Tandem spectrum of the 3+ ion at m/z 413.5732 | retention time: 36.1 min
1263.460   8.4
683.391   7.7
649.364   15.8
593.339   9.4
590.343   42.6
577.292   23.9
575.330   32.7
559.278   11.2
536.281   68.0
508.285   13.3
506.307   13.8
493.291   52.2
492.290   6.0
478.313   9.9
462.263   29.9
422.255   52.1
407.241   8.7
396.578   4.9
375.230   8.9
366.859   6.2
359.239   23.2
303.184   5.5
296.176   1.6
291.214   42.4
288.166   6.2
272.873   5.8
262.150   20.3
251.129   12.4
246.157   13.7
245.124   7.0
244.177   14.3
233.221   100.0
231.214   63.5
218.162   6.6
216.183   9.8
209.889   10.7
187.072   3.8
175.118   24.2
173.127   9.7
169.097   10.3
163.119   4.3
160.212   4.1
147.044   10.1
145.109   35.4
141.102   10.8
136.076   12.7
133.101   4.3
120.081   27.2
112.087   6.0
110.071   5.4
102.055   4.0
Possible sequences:
1. (itraq4)-VYEIPAMK(itraq4) 0.99
PTMs: an iTRAQ 4-plex tag on the N-terminus and an iTRAQ 4-plex tag on K8; Monoisotopic mass: 1237.6984 Da; Precursor mass error: -0.5 ppm; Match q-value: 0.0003; Residues the ladder does not order: none
Ions assigned: [(291.21, "y1"), (422.26, "y2"), (493.29, "y3"), (590.34, "y4"), (244.18, "b1"), (407.24, "b2"), (536.28, "b3"), (649.36, "b4"), (216.18, "a1"), (508.29, "a3"), (102.06, "imm(E)"), (136.08, "imm(Y)"), (145.11, "whole tag")]
Likely also present: (itraq4)-TLFSADSISR, charge 3, m/z 414.23; its peaks: y1 175.12, y2 262.15, b2 359.24, y4 462.26, b3 506.31, y5 577.29, b4 593.34

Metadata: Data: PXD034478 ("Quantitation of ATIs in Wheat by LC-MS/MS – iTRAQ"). Species listed for the study: Triticum aestivum and Triticum turgidum subsp. durum. Conditions of this sample: material: wholemeal flour (grain); extract: total extractable protein (50% 1-propanol, Tris-HCl, DTT), tryptic peptides; itraq mix: control cultivar (114, 116) and ATI-silenced line (115, 117). Enzyme: trypsin. Spectrometer: Q Exactive HF.